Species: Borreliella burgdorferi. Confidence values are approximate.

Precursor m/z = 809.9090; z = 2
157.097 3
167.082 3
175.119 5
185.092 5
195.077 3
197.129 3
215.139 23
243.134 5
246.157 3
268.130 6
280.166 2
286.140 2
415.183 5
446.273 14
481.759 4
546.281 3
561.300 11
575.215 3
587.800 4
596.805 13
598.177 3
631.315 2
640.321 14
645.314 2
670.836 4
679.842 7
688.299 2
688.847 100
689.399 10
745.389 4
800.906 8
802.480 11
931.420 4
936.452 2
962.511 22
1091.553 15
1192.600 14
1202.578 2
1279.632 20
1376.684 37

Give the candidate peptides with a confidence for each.
ELPSTEC[Carbamidomethyl]LKDTVAR
ID confidence: very strong, 99%

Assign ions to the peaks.
y1 = 175.12, y2 = 246.16, y4 = 446.27, y5 = 561.30, y6 = 689.40, y7 = 802.48, y8 = 962.51, y8 2+ = 481.76, y9 = 1091.55, y9 2+ = 546.28, y10 = 1192.60, y10 2+ = 596.81, y11 = 1279.63, y11 2+ = 640.32, y12 = 1376.68, y12 2+ = 688.85, y13 2+ = 745.39, b2 = 243.13, y10-H2O 2+ = 587.80, y11-H2O 2+ = 631.32, y12-H2O 2+ = 679.84, a2 = 215.14, precursor-H2O 2+ = 800.91, PS-CO internal = 157.10, PS-H2O internal = 167.08, PS internal = 185.09, PST-H2O internal = 268.13, PST internal = 286.14, PSTE internal = 415.18, PSTEC[Carbamidomethyl] internal = 575.22, PSTEC[Carbamidomethyl]L internal = 688.30

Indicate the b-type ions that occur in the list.
b2.

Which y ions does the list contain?
y1, y2, y4, y5, y6, y7, y8, y9, y10, y11, y12 and y13.

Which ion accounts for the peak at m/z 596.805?
The annotation at m/z 596.805 is y10 2+, which stands for the last 10 residues (TECLKDTVAR), charge 2+.

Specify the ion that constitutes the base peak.
The ion y12 2+ gives the peak at m/z 688.847; it corresponds to the last 12 residues (PSTECLKDTVAR), charge 2+.